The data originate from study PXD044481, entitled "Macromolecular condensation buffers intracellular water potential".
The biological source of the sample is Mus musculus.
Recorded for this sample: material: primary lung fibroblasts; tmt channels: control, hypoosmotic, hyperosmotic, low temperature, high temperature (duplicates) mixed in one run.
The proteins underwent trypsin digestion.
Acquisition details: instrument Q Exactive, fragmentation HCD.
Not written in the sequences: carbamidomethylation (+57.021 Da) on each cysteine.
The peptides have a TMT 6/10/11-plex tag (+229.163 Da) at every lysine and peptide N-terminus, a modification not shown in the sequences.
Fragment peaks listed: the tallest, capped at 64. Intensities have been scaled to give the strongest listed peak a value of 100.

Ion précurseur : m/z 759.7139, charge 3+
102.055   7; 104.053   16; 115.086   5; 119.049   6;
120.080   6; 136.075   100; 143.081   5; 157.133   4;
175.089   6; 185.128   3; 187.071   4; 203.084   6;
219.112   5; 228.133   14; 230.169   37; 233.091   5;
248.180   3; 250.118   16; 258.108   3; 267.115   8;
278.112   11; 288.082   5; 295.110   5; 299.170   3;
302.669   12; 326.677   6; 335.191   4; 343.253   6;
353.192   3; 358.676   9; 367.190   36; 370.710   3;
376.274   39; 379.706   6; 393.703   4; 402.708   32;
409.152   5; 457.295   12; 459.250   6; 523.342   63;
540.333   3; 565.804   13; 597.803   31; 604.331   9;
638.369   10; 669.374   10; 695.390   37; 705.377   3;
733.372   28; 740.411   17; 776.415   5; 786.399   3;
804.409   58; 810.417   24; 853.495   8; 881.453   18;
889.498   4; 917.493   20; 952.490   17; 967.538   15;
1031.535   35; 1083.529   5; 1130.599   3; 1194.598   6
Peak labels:
376.274	y1
523.342	y2
638.369	y3
695.390	y4
810.417	y5
881.453	y6
952.490	y7
1083.529	y8
343.253	b1
457.295	b2
604.331	b3
733.372	b4
804.409	b5
917.493	b6
1031.535	b7
1194.598	b8
540.333	b3-64
669.374	b4-64
740.411	b5-64
786.399	b5-18
853.495	b6-64
967.538	b7-64
1130.599	b8-64
705.377	a4
776.415	a5
889.498	a6
115.086	int. AA-28
143.081	int. AA
157.133	int. AI-28
175.089	int. MA-28
185.128	int. AI
187.071	int. AD
203.084	int. MA
228.133	int. IN
250.118	int. NY-28
258.108	int. AAD
267.115	int. YM-28
278.112	int. NY
288.082	int. DGD
295.110	int. YM
299.170	int. AIN
409.152	int. NYM
102.055	Imm-E
104.053	Imm-M
120.080	Imm-F
136.075	Imm-Y
230.169	whole tag
Best hit: LNM(ox)EAINYMAADGDFK 99%
Modifications: oxidation on M3; Chemical formula: C94[13C]8H159N21[15N]2O31S2; Mass error: -1.1 ppm; Matched intensity: 80%; Backbone bonds with an ion: 15 of 15; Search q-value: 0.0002; Protein: Galectin-1 (Lgals1, P16045); Protein positions: 113-128; Taxon: Mus musculus